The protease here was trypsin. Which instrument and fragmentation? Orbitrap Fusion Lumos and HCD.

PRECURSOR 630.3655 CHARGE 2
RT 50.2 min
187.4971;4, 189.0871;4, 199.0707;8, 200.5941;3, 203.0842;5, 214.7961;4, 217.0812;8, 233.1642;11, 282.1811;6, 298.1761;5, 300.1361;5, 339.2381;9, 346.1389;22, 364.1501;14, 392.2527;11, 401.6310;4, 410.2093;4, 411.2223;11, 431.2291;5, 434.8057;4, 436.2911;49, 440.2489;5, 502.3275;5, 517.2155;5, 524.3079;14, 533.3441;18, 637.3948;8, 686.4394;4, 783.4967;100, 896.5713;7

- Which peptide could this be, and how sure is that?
  ESFIPAIELLK, 99%

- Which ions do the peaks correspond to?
  502.3275 y4, 686.4394 y6, 783.4967 y7, 392.2527 y7^2, 896.5713 y8, 217.0812 b2, 364.1501 b3, 199.0707 b2-H2O, 346.1389 b3-H2O, 189.0871 a2, 282.1811 internal IPA, 411.2223 internal PAIE, 524.3079 internal PAIEL, 637.3948 internal PAIELL

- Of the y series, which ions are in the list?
  y4, y6, y7 and y8.